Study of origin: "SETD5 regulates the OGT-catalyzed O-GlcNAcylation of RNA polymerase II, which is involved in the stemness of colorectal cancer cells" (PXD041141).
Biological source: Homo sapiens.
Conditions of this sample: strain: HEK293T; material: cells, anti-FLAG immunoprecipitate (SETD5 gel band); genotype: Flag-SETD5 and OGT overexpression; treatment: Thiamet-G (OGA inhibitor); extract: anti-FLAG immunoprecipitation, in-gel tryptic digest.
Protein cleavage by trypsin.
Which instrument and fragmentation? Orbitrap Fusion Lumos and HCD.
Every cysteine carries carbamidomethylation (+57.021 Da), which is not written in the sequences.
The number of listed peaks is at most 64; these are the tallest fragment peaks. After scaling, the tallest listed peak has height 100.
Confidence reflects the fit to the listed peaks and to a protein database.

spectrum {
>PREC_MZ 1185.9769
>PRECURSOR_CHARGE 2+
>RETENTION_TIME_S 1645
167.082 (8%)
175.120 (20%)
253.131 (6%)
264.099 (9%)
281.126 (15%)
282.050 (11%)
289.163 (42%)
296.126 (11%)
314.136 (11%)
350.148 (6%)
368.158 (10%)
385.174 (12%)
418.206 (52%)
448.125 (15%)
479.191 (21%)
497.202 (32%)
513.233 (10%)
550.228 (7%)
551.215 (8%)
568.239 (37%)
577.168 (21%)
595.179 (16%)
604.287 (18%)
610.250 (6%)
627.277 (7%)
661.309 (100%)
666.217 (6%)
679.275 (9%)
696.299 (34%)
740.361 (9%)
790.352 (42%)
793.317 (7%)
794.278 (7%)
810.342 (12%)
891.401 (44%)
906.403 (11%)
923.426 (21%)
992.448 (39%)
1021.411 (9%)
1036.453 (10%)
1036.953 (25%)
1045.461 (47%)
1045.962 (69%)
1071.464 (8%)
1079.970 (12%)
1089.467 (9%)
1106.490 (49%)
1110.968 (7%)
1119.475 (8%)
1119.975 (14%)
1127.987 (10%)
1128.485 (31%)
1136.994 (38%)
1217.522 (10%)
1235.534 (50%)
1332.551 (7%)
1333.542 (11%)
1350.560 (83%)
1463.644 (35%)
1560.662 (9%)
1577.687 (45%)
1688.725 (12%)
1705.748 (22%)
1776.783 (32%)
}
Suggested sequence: NS(ph)PSEAQNLDENTTEGWENR
Match confidence: 98%
Also possible: none in contention
Modified residues: phosphorylation on S2
Bond coverage: 16 of 19
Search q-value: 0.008
Source protein: Histone-lysine N-methyltransferase SETD5 (SETD5, Q9C0A6)
Residues: 190-209
Precursor neutral mass: 2369.939 Da
Stretches of unproven order: N1-S2, P3-E5
Assigned peaks: 661.309 is y5, 1350.560 is y11, 1045.962 is y18²⁺ iso1, 418.206 is y3, 1235.534 is y10, 1106.490 is y9, 1045.461 is y18²⁺, 1577.687 is y13, 891.401 is y7, 289.163 is y2, 790.352 is y6, 992.448 is y8, 1136.994 is parent-H3PO4²⁺, 568.239 is b6-H3PO4, 1463.644 is y12, 696.299 is b7-H3PO4, 1776.783 is y15, 497.202 is b5-H3PO4, 1036.953 is y18-NH3²⁺, 1705.748 is y14, 577.168 is b5-H2O, 923.426 is b9-H3PO4, 175.120 is y1, 604.287 is y4, 595.179 is b5, 448.125 is b4-H2O, 281.126 is b3-H3PO4, 1688.725 is y14-NH3, 385.174 is int. PSEA, 810.342 is b8-H3PO4, 1079.970 is y19-H3PO4²⁺, 282.050 is b2, 1333.542 is y11-NH3, 296.126 is int. PSE-H2O, 314.136 is int. PSE, 1217.522 is y10-H2O, 513.233 is int. PSEAQ, 1036.453 is y18-H2O²⁺, 368.158 is b4-H3PO4, 1021.411 is b9, 1560.662 is y13-NH3, 1089.467 is y9-NH3, 627.277 is int. PSEAQN, 794.278 is b7, 1332.551 is y11-H2O, 666.217 is b6